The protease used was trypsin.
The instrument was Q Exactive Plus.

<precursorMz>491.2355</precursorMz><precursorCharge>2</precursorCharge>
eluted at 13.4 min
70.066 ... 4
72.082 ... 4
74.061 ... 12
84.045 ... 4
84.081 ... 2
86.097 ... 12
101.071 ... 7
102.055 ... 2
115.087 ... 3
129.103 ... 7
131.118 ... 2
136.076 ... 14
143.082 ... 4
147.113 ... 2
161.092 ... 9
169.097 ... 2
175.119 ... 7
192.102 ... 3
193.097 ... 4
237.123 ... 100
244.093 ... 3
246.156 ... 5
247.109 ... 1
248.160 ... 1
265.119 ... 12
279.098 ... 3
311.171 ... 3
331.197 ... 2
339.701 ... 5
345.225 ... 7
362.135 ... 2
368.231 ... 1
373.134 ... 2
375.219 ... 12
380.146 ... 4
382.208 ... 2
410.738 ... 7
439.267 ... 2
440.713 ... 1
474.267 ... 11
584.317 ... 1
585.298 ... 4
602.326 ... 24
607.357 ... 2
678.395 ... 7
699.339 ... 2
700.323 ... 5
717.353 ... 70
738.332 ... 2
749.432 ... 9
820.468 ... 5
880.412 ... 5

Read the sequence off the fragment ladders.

Neutral precursor mass: 980.456 Da, from m/z 491.2355 at charge 2+.

y ladder, read from the C-terminal end, beginning with water plus a proton (19.018):
y1 175.119: +156.101 = R
y2 246.156: +71.037 = A
y3 345.225: +99.069 = V
y4 474.267: +129.042 = E
y5 602.326: +128.059 = Q
y6 717.353: +115.027 = D
y7 880.412: +163.059 = Y
Beyond the last y ion, up to the whole peptide (MH+): 101.05 = T

Starting from a proton (1.007), the b series reads from the N-terminus:
b2 265.119: +264.112 = a gap that fits T + Y (order open)
b3 380.146: +115.027 = D

The spectrum matches TYDQEVAR, whose calculated mass is 980.456 Da.

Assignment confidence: confident, 99%
Labelled peaks: {"imm V": 72.08, "a1+": 74.06, "imm E-H2O": 84.05, "imm Q": 101.07, "imm E": 102.06, "imm Y": 136.08, "y1+": 175.12, "a2+": 237.12, "int. DQ": 244.09, "y2+": 246.16, "b2-H2O+": 247.11, "b2+": 265.12, "int. YD": 279.10, "y3+": 345.23, "b3-H2O+": 362.14, "int. DQE": 373.13, "b3+": 380.15, "y7++": 440.71, "y4+": 474.27, "y5-H2O+": 584.32, "y5-NH3+": 585.30, "y5+": 602.33, "y6-H2O+": 699.34, "y6-NH3+": 700.32, "y6+": 717.35, "y7+": 880.41}